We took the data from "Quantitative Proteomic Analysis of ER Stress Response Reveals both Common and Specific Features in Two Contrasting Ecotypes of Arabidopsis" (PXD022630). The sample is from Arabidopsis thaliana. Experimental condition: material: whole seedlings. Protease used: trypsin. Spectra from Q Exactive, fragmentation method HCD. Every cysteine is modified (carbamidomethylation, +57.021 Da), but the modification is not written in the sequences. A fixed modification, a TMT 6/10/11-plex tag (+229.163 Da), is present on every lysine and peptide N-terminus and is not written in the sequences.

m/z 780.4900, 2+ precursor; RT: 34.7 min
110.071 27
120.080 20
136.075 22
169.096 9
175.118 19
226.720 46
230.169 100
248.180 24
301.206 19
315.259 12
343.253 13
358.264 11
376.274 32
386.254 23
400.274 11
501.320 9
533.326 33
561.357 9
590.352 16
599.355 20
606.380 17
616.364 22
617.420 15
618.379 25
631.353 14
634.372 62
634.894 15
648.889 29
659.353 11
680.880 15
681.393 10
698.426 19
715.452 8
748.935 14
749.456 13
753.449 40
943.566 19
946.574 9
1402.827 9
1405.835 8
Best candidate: AVTLTLDIQK
Conf.: good
Modified residues: only the fixed ones
Molecular formula: C65[13C]8H128N14[15N]2O20
Monoisotopic mass: 1558.9700 Da
Explained intensity: 28%
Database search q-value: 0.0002
Neutral mass: 1558.965 Da
Residues the ladder does not order: L6-D7, I8-Q9
Fragment matches: 230.169 is cleaved tag, 376.274 is y1, 301.206 is b1, 943.566 is b7, 617.420 is y3, 358.264 is y1-H2O, 400.274 is b2, 946.574 is y6, 501.320 is b3, 715.452 is b5